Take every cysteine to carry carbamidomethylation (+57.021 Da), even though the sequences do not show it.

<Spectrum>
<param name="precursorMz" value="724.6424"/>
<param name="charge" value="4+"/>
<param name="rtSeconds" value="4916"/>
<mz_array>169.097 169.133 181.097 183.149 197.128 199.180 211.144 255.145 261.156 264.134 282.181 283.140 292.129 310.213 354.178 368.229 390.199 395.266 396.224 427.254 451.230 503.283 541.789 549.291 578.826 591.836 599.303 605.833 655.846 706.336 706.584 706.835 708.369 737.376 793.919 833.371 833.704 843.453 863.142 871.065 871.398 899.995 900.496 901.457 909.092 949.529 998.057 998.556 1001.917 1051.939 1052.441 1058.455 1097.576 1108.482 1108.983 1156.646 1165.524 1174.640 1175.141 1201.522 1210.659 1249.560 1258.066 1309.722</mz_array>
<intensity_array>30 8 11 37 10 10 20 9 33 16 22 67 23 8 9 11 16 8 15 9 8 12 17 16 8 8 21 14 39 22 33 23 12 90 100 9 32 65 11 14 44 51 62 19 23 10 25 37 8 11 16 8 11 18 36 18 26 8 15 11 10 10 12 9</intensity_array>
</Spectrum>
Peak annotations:
mz,ion
655.846,y(12)²⁺
737.376,y(13)²⁺ +Y
793.919,y(14)²⁺ +I
843.453,y(15)²⁺ +V
899.995,y(16)²⁺ +L
949.529,y(17)²⁺ +V
998.057,y(18)²⁺ +P
1174.640,y(22)²⁺
292.129,b(2) +YQ
901.457,b(8)
451.230,b(8)²⁺
1097.576,b(10) +PV
549.291,b(10)²⁺
1210.659,b(11) +L
605.833,b(11)²⁺
1309.722,b(12) +V
264.134,a(2)
283.140,int. PGQ
310.213,int. PVL
354.178,int. PGQA
396.224,int. QAPV
900.496,y(16)²⁺ isotope
998.556,y(18)²⁺ isotope
1175.141,y(22)²⁺ isotope
Leading candidate: YQQKPGQAPVLVIYGKNNRPSGIPDR
Assignment confidence: probable, 90%
Mods: none
Elemental formula: C129H207N39O37
Share of listed intensity explained: 51%
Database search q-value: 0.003
Neutral mass: 2894.540 Da
Cleavage: one end was not made by the enzyme
Stretches of unproven order: Y1-Q2, Q3-K4, P5-A8, G15-R26

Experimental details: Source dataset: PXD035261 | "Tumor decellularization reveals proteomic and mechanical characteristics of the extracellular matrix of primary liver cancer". Organism: Homo sapiens. The study characterizes the extracellular matrix of primary liver cancers (hepatocellular carcinoma and cholangiocarcinoma) by decellularizing tumor and adjacent liver tissue and profiling the matrix proteome, alongside mechanical testing. Tumor and adjacent non-tumor matrix scaffolds from patients were analyzed by label-free proteomics, some with repeat injections. The peptides come from proteins digested with trypsin. Data were collected with HCD fragmentation on Orbitrap Fusion Lumos.